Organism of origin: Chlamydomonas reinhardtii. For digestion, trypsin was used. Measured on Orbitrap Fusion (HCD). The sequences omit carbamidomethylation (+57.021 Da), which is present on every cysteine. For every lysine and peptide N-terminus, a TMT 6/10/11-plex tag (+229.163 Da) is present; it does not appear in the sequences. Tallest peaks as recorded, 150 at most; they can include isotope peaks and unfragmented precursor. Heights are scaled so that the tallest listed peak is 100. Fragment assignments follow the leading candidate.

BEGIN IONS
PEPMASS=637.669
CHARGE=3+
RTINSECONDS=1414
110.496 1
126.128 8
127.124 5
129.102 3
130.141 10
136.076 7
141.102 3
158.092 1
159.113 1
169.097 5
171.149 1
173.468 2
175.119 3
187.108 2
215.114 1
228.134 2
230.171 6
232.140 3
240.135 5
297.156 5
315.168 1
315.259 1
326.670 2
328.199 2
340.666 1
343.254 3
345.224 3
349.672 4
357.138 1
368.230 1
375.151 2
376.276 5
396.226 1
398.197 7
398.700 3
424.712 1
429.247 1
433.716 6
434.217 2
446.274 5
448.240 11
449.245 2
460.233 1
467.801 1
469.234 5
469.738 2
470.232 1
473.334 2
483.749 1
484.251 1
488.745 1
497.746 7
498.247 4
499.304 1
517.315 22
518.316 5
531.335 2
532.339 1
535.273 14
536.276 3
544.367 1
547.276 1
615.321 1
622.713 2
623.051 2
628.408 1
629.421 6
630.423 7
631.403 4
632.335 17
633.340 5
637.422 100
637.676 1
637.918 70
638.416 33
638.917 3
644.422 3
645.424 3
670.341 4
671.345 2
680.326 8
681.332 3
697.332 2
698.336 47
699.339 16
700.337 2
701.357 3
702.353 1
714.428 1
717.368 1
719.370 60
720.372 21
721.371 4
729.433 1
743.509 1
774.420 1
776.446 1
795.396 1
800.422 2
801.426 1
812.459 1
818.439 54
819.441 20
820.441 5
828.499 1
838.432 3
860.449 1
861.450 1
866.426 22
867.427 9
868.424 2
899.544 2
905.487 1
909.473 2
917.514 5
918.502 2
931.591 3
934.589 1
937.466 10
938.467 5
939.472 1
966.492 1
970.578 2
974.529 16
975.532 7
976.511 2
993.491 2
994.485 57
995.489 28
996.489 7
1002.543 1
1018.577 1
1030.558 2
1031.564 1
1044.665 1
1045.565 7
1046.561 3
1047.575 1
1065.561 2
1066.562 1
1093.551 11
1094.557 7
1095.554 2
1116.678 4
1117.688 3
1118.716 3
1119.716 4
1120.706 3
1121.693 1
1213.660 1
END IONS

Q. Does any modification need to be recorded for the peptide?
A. Yes, this peptide has dioxidation on W1.

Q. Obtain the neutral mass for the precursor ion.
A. The neutral mass is 1909.985 Da, from (m/z − 1.00728) × 3.

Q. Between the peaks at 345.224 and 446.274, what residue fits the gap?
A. Spacing 101.050 -> threonine (T), residue mass 101.048.

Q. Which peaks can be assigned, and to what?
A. 175.12 = y1+ +R; 232.14 = y2+ +G; 345.22 = y3+ +L; 446.27 = y4+ +T; 517.32 = y5+ +A; 632.34 = y6+ +D; 719.37 = y7+ +S; 818.44 = y8+ +V; 917.51 = y9+ +V; 974.53 = y10+ +G; 1045.57 = y11+ +A; 1213.66 = y13+ +PA; 448.24 = b1+ +W(+31.99); 535.27 = b2+ +S; 698.34 = b3+ +Y; 795.40 = b4+ +P; 866.43 = b5+ +A; 937.47 = b6+ +A; 994.49 = b7+ +G; 1093.55 = b8+ +V; 158.09 = y1-NH3+; 215.11 = y2-NH3+; 328.20 = y3-NH3+; 429.25 = y4-NH3+; 499.30 = y5-H2O+; 701.36 = y7-H2O+; 800.42 = y8-H2O+; 680.33 = b3-H2O+; 670.34 = a3+; 838.43 = a5+; 909.47 = a6+; 966.49 = a7+; 1065.56 = a8+; 141.10 = internal-PA-CO; 159.11 = internal-VS-CO; 169.10 = internal-PA; 187.11 = internal-VS; 228.13 = internal-AGV; 240.14 = internal-PAA; 297.16 = internal-PAAG; 375.15 = internal-SDAT; 396.23 = internal-PAAGV; 136.08 = imm. Y; 230.17 = tag ion; 126.13 = tag reporter; 127.12 = tag reporter; 130.14 = tag reporter; 449.25 = b1+ isotope; 518.32 = y5+ isotope; 536.28 = b2+ isotope; 633.34 = y6+ isotope; 671.35 = a3+ isotope; 681.33 = b3-H2O+ isotope; 699.34 = b3+ isotope; 700.34 = b3+ 2nd isotope; 720.37 = y7+ isotope; 721.37 = y7+ 2nd isotope; 801.43 = y8-H2O+ isotope; 819.44 = y8+ isotope; 820.44 = y8+ 2nd isotope; 867.43 = b5+ isotope; 868.42 = b5+ 2nd isotope; 938.47 = b6+ isotope; 939.47 = b6+ 2nd isotope; 975.53 = y10+ isotope; 995.49 = b7+ isotope; 996.49 = b7+ 2nd isotope; 1046.56 = y11+ isotope; 1066.56 = a8+ isotope; 1094.56 = b8+ isotope; 1095.55 = b8+ 2nd isotope

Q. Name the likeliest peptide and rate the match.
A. W(+31.99)SYPAAGVVSDATLGR
How sure: 90%
Other possibilities: none in contention

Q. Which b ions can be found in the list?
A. b1, b2, b3, b4, b5, b6, b7 and b8.